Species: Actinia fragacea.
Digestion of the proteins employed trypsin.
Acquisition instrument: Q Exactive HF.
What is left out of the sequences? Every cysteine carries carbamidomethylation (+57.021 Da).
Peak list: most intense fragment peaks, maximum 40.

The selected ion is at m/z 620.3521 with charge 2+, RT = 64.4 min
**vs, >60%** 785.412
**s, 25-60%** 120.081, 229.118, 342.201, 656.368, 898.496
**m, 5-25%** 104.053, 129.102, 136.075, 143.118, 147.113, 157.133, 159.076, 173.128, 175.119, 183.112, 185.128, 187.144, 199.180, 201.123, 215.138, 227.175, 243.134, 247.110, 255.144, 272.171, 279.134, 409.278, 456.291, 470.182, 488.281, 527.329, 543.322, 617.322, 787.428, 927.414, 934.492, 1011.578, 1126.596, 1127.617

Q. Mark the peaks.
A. internal-AI-CO (157.133) | y1 (175.119) | internal-AI (185.128) | internal-LI-CO (199.180) | a2 (201.123) | internal-IE-CO (215.138) | internal-LI (227.175) | b2 (229.118) | internal-IE (243.134) | y2-NH3 (255.144) | y2 (272.171) | b3 (342.201) | y4 (456.291) | y5 (527.329) | y6 (656.368) | y7 (785.412) | y8 (898.496) | y9 (1011.578) | y10 (1126.596)

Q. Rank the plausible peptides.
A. LDLIEEAIAPR (near certain, 99%)

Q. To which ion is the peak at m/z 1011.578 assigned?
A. That peak, m/z 1011.578, is y9: the last 9 residues (LIEEAIAPR), charge 1+.